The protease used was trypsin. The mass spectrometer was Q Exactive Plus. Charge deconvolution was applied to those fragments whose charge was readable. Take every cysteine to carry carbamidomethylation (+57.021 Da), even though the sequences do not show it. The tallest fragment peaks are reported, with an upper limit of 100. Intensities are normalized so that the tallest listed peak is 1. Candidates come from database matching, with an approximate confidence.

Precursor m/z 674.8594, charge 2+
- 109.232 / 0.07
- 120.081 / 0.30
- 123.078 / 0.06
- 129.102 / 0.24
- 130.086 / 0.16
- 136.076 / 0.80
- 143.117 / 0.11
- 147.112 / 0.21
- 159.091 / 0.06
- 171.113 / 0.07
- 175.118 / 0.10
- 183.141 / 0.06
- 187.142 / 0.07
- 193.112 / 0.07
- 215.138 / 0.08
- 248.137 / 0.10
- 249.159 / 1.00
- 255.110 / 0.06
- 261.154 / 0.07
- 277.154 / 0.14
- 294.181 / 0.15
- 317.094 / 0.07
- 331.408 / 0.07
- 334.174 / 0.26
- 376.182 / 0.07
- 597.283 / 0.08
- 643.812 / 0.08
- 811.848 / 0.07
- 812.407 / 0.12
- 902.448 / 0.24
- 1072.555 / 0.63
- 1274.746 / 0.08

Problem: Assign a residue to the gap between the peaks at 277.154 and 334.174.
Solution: The step is 57.020; glycine (G) has residue mass 57.021 and matches it.

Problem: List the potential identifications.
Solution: YIGLGQLDLDNK
P(correct): 0.99

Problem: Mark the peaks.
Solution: a2 (249.16), immonium Y (136.08), y10 (1072.56), b3 (334.17), y1-H2O (129.10), y8 (902.45), y1 (147.11), y1-NH3 (130.09), b2 (277.15), internal IG-CO (143.12), y2 (261.15), internal IG (171.11), y3 (376.18)